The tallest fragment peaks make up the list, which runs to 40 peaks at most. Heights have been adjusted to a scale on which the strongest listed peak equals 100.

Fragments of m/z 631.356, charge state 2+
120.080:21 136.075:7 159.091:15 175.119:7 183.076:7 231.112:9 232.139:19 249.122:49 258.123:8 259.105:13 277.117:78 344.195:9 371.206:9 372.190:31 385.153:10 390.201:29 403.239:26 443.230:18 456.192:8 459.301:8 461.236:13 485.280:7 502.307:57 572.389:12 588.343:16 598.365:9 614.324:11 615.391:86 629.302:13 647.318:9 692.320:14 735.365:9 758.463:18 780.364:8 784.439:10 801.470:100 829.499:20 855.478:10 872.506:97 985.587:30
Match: EFIAWLVK(carb)GR
Probability: 90%
Other contenders: -
PTMs: carbamylation on K8 | Calculated monoisotopic mass: 1260.6979 Da | Backbone bonds with an ion: 8 of 9 | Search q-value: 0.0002 | Source protein: Pro-glucagon (GCG, P01275) | Protein's organism: Homo sapiens | Stretches of unproven order: E1-F2
What each peak is: y6 at 801.470, y7 at 872.506, y5 at 615.391, b2 at 277.117, y4 at 502.307, a2 at 249.122, b3-H2O at 372.190, y8 at 985.587, b3 at 390.201, y3 at 403.239, Imm-F at 120.080, y2 at 232.139, b4-H2O at 443.230, Imm-W at 159.091, b5-H2O at 629.302, b2-H2O at 259.105, b4 at 461.236, y7-NH3 at 855.478, y6-NH3 at 784.439, internal-IAW at 371.206, y5-NH3 at 598.365, b5 at 647.318, internal-AW at 258.123, y4-NH3 at 485.280, y1 at 175.119

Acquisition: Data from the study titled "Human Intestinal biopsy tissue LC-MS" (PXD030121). Sample species: Homo sapiens. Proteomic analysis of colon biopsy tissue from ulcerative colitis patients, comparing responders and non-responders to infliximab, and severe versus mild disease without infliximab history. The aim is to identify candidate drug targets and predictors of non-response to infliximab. Biopsy ground in liquid nitrogen, TCA/acetone precipitation, urea solubilisation, reduction/alkylation, trypsin digestion; EASY-nLC 1200 nanoflow LC, Orbitrap Exploris 480, label-free. Conditions of this sample: material: colon biopsy tissue; clinical group: severe ulcerative colitis; treatment: none (no infliximab history). The protease used was trypsin. MS/MS on Orbitrap Exploris 480, fragmentation by HCD.